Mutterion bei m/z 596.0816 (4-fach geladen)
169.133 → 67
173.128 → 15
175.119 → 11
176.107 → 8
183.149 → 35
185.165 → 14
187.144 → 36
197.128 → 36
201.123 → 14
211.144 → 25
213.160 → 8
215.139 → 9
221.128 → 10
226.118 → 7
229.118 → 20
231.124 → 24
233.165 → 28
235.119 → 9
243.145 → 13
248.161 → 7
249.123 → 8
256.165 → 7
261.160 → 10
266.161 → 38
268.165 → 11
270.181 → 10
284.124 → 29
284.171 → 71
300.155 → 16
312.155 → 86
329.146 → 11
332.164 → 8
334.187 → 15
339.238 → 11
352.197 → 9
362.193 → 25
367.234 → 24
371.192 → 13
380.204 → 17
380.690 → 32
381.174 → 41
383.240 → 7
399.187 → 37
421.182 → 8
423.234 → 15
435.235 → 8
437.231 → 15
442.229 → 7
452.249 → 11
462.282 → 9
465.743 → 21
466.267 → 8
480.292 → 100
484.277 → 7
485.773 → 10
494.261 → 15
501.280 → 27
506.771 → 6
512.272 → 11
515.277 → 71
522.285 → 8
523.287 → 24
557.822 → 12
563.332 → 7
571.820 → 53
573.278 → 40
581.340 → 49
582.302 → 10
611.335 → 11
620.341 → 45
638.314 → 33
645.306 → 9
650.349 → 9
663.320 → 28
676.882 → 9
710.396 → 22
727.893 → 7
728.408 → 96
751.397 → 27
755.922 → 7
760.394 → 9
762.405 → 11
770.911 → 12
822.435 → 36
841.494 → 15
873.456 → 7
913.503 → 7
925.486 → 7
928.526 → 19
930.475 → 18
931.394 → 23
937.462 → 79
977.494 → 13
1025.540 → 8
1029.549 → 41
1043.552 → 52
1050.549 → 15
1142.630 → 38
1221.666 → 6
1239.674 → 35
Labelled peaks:
284.171 y2 +HK
383.240 y3 +V
480.292 y4 +P
581.340 y5 +T
728.408 y6 +F
841.494 y7 +I
928.526 y8 +S
1043.552 y9 +D
676.882 y12++ +IPV
501.280 y19++++
243.145 b2 +NK
380.204 b3 +H
663.320 b6 +PGQ[Deamidated]
332.164 b6++
380.690 b7++ +P
873.456 b8 +I
437.231 b8++
930.475 b9 +G
465.743 b9++
1029.549 b10 +V
515.277 b10++
1142.630 b11 +I
571.820 b11++
1239.674 b12 +P
620.341 b12++
770.911 b15++ +VDS
266.161 y2-H2O
462.282 y4-H2O
563.332 y5-H2O
710.396 y6-H2O
1025.540 y9-H2O
226.118 b2-NH3
362.193 b3-H2O
645.306 b6-H2O
1221.666 b12-H2O
611.335 b12-H2O++
169.133 int PV-CO
173.128 int SI-CO
183.149 int PI-CO
185.165 int VI-CO
197.128 int PV
201.123 int SI
211.144 int PI
213.160 int VI
221.128 int FT-CO
233.165 int IF-CO
235.119 int HP
249.123 int FT
261.160 int IF
268.165 int PIG
270.181 int IGV
284.124 int PGQ[Deamidated]
312.155 int PVD
334.187 int PVH
367.234 int PIGV
381.174 int PGQ[Deamidated]P
399.187 int PVDS
421.182 int HPGQ[Deamidated]
435.235 int TPVH
494.261 int PGQ[Deamidated]PI
512.272 int PVDSI
Sequence: NKHPGQ[Deamidated]PIGVIPVDSIFTPVHK (confidence 0.95)
Mass error: +2.9 ppm
Bonds covered: 17 of 21
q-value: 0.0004
Stretches of unproven order: N1-K2, P4-Q6, H21-K22

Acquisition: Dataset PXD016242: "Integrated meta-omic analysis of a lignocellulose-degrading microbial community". Sample details: organism: SEM1b microbial consortium (Ruminiclostridium thermocellum, Coprothermobacter proteolyticus, Methanothermobacter thermautotrophicus and others); material: cells from culture; medium: spruce cellulose medium; time: 13 h. The digesting enzyme was trypsin. Note that the data were acquired on Q Exactive with HCD fragmentation.